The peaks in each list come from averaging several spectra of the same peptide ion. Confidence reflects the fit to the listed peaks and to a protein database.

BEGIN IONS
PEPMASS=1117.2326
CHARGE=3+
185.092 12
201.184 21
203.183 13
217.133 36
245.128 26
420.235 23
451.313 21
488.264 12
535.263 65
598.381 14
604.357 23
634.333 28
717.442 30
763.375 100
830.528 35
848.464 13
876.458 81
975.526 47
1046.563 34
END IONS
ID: [iTRAQ8plex]-DDVELVAVNDPFITTEYMTYMFK[iTRAQ8plex] - 90%
Elemental formula: C139[13C]14H233N31[15N]2O46S2
Calculated monoisotopic mass: 3348.6759 Da
Bonds covered: 9 of 22
Order taken from the database: V8-M21
Fragment annotation:
217.133	int. PF-CO
245.128	int. PF
420.235	b1
451.313	y1
488.264	y5-H2O(2+)
535.263	b2
598.381	y2
634.333	b3
763.375	b4
848.464	a5
876.458	b5
975.526	b6
1046.563	b7

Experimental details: In terms of species, the sample is from Arabidopsis thaliana. Fragmented by HCD.